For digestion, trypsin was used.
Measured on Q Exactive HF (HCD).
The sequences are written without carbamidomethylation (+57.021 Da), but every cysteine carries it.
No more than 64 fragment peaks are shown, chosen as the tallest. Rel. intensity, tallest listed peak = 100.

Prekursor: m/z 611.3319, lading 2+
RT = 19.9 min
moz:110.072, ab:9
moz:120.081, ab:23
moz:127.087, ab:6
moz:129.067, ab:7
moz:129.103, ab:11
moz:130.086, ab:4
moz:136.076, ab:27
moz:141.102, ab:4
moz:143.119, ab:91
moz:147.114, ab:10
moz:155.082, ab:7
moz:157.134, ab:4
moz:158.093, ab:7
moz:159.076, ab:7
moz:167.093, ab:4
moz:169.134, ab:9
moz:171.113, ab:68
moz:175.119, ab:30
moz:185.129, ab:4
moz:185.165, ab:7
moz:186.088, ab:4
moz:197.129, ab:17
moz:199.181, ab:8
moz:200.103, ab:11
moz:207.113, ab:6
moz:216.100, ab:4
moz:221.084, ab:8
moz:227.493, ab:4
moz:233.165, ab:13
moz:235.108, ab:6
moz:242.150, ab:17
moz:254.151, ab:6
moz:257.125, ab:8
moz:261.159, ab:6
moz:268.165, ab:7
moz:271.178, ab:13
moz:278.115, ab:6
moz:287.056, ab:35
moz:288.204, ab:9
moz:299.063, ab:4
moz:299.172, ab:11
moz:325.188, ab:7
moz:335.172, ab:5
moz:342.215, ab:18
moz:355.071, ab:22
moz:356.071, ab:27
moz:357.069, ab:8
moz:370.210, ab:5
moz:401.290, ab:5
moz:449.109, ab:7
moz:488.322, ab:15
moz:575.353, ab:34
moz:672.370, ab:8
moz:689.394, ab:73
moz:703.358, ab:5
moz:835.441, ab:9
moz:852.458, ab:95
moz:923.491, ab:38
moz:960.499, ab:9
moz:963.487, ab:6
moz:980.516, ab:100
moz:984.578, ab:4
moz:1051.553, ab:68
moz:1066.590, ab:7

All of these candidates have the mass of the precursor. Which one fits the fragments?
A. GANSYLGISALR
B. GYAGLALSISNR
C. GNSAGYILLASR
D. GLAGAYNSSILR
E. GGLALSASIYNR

D = GLAGAYNSSILR. For the b and y ions, the match counts are 3 for A, 2 for B, 2 for C, 14 for D and 3 for E.

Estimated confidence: 99%
Peak labels: 980.52 y(9), 852.46 y(7), 143.12 a(2), 689.39 y(6), 171.11 b(2), 1051.55 y(10), 923.49 y(8), 575.35 y(5), 175.12 y(1), 136.08 immonium Y, 342.22 a(5), 242.15 b(3), 488.32 y(4), 271.18 y(2)-NH3, 200.10 int AGA, 299.17 b(4), 288.20 y(2), 835.44 y(7)-NH3, 672.37 y(6)-NH3, 129.07 int AG, 158.09 y(1)-NH3, 207.11 int AY-CO, 963.49 y(9)-NH3, 278.12 int YN, 235.11 int AY, 370.21 b(5), 401.29 y(3), 185.13 int LA, 157.13 int LA-CO